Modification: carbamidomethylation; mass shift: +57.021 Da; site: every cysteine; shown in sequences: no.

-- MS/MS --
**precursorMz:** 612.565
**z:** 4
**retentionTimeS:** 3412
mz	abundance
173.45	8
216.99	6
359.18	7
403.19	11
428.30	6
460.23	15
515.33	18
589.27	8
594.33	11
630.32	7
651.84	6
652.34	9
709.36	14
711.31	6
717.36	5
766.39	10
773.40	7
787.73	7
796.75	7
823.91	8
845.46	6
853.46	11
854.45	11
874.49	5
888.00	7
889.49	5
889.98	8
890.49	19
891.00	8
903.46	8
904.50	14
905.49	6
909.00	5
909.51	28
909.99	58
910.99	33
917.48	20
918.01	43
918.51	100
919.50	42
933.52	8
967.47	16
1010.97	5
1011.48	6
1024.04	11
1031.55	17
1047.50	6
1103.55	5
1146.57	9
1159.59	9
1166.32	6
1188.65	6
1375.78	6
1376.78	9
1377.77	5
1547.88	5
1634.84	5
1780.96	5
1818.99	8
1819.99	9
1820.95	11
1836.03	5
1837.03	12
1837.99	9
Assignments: 428.30 -> z4 | 515.33 -> z5 +S | 917.48 -> z9 | 1146.57 -> z12 +TAG | 709.36 -> z14++ +RD | 773.40 -> z15++ +K | 403.19 -> c4 | 630.32 -> c6 +NI | 717.36 -> c7 +S | 903.46 -> c9 +VS | 1031.55 -> c10 +K | 594.33 -> c11++ +R | 651.84 -> c12++ +D | 766.39 -> c15++ +TAG | 823.91 -> c16++ +D | 967.47 -> c19++ +ASE | 1010.97 -> c20++ +S | 1159.59 -> c23++ +ALL | 652.34 -> c12++ isotope
Assignment: AGQENISVSKRDTAGDASESALLK
Certainty: confident
PTMs: none | Calculated mass: 2446.2300 Da | Cleavages seen: 12 of 23 | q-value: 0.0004 | Protein match: Sodium/potassium-transporting ATPase subunit alpha-2 (Atp1a2, Q6PIE5) | Location: 433-456 | Species: Mus musculus

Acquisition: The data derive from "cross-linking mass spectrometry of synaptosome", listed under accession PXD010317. The sample analysed here came from Mus musculus. Proteolysis: trypsin. MS instrument: LTQ Orbitrap Elite | fragmentation: ETD.